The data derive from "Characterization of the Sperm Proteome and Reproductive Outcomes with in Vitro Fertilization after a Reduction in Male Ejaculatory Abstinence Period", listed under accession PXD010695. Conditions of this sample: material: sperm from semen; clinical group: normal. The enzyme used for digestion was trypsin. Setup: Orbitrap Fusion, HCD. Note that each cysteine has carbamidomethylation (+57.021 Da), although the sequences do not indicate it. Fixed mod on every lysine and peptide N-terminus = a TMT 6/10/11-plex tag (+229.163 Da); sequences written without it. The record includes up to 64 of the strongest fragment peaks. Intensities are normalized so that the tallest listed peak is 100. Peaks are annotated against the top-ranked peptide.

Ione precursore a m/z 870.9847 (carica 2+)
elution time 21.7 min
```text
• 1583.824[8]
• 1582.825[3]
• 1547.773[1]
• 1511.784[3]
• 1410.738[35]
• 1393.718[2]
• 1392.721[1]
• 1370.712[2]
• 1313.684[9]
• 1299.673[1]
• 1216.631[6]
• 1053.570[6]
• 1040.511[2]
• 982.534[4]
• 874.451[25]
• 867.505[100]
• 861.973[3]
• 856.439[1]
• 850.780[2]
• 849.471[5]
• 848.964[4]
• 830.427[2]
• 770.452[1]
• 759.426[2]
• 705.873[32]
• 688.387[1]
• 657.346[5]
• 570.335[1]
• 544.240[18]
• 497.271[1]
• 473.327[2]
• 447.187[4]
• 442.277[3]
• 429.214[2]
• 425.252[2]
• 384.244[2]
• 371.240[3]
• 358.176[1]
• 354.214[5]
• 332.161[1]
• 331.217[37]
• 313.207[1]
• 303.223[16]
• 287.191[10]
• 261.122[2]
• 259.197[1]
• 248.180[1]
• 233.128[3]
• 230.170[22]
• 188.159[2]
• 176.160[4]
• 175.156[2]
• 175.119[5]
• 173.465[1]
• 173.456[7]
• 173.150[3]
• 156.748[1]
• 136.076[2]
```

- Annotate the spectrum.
  * 175.119 = y_1 +R
* 371.240 = y_3 +PV
* 442.277 = y_4 +A
* 570.335 = y_5 +Q
* 770.452 = y_7 +SL
* 867.505 = y_8 +P
* 982.534 = y_9 +D
* 1053.570 = y_10 +A
* 1216.631 = y_11 +Y
* 1313.684 = y_12 +P
* 657.346 = y_12++
* 1410.738 = y_13 +P
* 705.873 = y_13++
* 331.217 = b_1 +T
* 688.387 = b_4 +PPY
* 759.426 = b_5 +A
* 874.451 = b_6 +D
* 1299.673 = b_10
* 1370.712 = b_11 +A
* 354.214 = y_3-NH3
* 425.252 = y_4-NH3
* 1392.721 = y_13-H2O
* 1393.718 = y_13-NH3
* 856.439 = b_6-H2O
* 303.223 = a_1
* 861.973 = p-H2O++
* 233.128 = internal PY-CO
* 261.122 = internal PY
* 332.161 = internal PYA
* 358.176 = internal PPY
* 429.214 = internal PPYA
* 447.187 = internal PYAD
* 497.271 = internal PSLQA
* 544.240 = internal PPYAD
* 136.076 = Imm-Y
* 230.170 = intact tag

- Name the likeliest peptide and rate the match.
  - TPPYADPSLQAPVR: fairly high

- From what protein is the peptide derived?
  Transcription factor p65 (RELA, Q04206), residues 254 to 267.

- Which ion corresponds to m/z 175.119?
  The m/z 175.119 peak is y_1, meaning the last residue (R), charge 1+.